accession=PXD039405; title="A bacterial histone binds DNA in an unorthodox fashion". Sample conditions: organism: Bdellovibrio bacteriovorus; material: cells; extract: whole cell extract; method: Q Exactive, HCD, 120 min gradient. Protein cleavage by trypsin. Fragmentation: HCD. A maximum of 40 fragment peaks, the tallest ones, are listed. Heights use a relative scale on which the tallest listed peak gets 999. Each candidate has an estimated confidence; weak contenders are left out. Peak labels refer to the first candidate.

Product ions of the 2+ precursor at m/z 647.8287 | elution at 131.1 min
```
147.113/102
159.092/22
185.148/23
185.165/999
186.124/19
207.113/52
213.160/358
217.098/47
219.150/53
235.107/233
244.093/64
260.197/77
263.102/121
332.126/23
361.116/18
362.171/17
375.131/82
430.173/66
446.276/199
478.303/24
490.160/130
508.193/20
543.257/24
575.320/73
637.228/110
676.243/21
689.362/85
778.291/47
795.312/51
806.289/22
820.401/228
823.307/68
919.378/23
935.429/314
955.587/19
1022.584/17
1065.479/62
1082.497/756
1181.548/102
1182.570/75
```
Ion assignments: 185.165 [a2] | 1082.497 [y8] | 213.160 [b2] | 935.429 [y7] | 235.107 [FD-CO internal] | 820.401 [y6] | 446.276 [y3] | 490.160 [DMNE internal] | 263.102 [FD internal] | 147.113 [y1] | 689.362 [y5] | 375.131 [MNE internal] | 260.197 [y2] | 575.320 [y4] | 430.173 [NEW internal] | 244.093 [NE internal] | 1065.479 [y8-NH3] | 543.257 [NEWL internal] | 159.092 [imm. W] | 361.116 [DMN internal] | 362.171 [VFD internal]
Possible peptides: {"IVFDMNEWLK": 0.99}
Modifications: none | Elemental formula: C61H91N13O16S | Matched intensity: 83% | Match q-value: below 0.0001 | Source protein: Arginine--tRNA ligase (argS, Q6MLI2) | Species: Bdellovibrio bacteriovorus | Observed mass: 1293.643 Da